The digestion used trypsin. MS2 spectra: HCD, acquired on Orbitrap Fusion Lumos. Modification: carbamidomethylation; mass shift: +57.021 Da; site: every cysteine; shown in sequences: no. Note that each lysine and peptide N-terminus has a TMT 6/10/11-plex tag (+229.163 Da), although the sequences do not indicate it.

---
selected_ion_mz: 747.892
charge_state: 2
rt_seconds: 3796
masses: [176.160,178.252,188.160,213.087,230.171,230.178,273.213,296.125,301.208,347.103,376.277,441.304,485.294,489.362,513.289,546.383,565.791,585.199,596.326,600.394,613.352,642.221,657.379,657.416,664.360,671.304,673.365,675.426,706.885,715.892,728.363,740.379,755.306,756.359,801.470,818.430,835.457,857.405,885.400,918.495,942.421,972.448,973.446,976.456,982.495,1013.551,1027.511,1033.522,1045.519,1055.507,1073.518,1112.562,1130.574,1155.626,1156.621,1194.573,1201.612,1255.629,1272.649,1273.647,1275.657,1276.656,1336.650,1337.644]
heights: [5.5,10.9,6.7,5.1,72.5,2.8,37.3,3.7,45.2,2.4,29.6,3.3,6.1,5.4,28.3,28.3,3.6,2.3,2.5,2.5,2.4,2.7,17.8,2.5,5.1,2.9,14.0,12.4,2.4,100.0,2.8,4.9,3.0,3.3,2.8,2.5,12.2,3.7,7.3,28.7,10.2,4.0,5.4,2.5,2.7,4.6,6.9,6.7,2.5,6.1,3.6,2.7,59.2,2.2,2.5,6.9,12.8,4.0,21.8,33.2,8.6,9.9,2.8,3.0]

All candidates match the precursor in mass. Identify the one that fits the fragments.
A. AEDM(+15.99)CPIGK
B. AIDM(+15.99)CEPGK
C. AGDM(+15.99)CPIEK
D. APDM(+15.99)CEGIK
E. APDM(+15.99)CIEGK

APDM(+15.99)CEGIK (D). The number of matched b and y ions is 4 for A, 3 for B, 3 for C, 9 for D and 7 for E.

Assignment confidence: high, 99%
Assigned peaks: 376.277 (y1) | 489.362 (y2) | 546.383 (y3) | 675.426 (y4) | 835.457 (y5) | 982.495 (y6) | 1194.573 (y8) | 301.208 (b1) | 513.289 (b3) | 657.416 (y4-H2O) | 818.430 (y5-NH3) | 918.495 (y6-CH4SO) | 1033.522 (y7-CH4SO) | 1130.574 (y8-CH4SO) | 596.326 (b4-CH4SO) | 756.359 (b5-CH4SO) | 885.400 (b6-CH4SO) | 942.421 (b7-CH4SO) | 1055.507 (b8-CH4SO) | 273.213 (a1) | 485.294 (a3) | 715.892 (prec-CH4SO 2+) | 347.103 (internal CEG) | 230.171 (whole tag)